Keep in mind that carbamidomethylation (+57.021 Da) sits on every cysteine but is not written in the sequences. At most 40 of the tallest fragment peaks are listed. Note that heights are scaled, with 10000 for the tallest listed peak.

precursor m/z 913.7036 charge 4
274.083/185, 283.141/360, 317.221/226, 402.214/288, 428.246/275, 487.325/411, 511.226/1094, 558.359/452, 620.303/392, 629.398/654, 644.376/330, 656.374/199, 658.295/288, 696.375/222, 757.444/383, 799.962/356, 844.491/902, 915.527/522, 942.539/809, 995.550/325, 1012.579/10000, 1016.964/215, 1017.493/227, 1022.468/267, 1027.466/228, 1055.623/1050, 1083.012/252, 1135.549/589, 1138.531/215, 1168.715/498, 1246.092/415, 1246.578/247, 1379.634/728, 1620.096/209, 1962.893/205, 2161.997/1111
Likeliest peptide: KALDQYSDTLEDYKSFQELFSMPANTAAGLGLK (90%)
Modifications: none | Molecular formula: C163H251N39O54S | Monoisotopic mass: 3650.7814 Da | Precursor mass error: +1.1 ppm | Matched intensity: 69% | Bond coverage: 12 of 32 | Source protein: Putative CPISPR-associated protein (NVIE_017360, A0A060HKK0) | Residues the ladder does not order: K1-D4, Q5-T9, E11-D12, Y13-E18, L19-M22, N25-T26, G29-L30, G31-K33
Fragment assignments: y11 = 1012.579 | b18 = 2161.997 | y9 = 844.491 | b12 = 1379.634 | y7 = 629.398 | b10 = 1135.549 | y10 = 915.527 | y6 = 558.359 | b21-18(2+) = 1246.092 | y5 = 487.325 | int PAN = 283.141 | y11-17 = 995.550 | b4 = 428.246 | b9 = 1022.468 | y3 = 317.221

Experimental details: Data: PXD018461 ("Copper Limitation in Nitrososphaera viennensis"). Source species: Nitrososphaera viennensis EN76. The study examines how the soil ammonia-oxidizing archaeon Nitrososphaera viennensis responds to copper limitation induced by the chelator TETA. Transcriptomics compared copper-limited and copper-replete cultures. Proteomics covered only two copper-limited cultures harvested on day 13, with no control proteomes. Enzymatic digestion was performed using trypsin. The experiment used Q Exactive Plus as its mass spectrometer. Fragment peaks have been charge-reduced to 1+ wherever their charge could be determined.